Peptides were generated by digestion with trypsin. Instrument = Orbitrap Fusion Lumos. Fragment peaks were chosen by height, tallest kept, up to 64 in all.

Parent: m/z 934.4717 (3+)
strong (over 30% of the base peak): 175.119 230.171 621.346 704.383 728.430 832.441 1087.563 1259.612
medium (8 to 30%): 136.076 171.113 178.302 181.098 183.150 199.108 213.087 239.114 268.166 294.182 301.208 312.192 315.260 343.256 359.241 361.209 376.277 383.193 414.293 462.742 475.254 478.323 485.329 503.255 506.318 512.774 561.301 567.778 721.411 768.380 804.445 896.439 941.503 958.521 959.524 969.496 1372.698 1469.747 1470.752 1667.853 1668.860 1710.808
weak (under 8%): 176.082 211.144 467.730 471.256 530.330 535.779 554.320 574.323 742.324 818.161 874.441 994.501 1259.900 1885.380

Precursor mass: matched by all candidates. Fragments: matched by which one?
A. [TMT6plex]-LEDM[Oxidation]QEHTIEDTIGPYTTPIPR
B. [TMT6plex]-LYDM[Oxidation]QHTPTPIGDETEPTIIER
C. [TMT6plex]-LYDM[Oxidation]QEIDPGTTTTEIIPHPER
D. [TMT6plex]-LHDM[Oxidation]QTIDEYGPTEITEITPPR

Option B, [TMT6plex]-LYDM[Oxidation]QHTPTPIGDETEPTIIER. How many b and y ions match? 2 for A, 15 for B, 7 for C and 2 for D.

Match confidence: 99%
Assignments: 136.076 (imm. Y); 171.113 (internal IG); 175.119 (y1); 181.098 (internal TP-H2O); 183.150 (internal PI-CO); 199.108 (internal TP); 211.144 (internal PI); 230.171 (cleaved tag); 239.114 (internal HT); 268.166 (internal PIG); 294.182 (internal TPI-H2O); 312.192 (internal TPI); 315.260 (a1); 343.256 (b1); 383.193 (internal PIGD); 478.323 (a2); 506.318 (b2); 530.330 (y4); 554.320 (internal PTIIE); 567.778 (b7++); 621.346 (b3); 704.383 (b4-CH4SO); 728.430 (y6); 768.380 (b4); 832.441 (b5-CH4SO); 896.439 (b5); 941.503 (y8-NH3); 958.521 (y8); 959.524 (y8 13C); 969.496 (b6-CH4SO); 1087.563 (y9); 1259.612 (y11); 1372.698 (y12); 1469.747 (y13); 1470.752 (y13 13C); 1667.853 (y15); 1668.860 (y15 13C)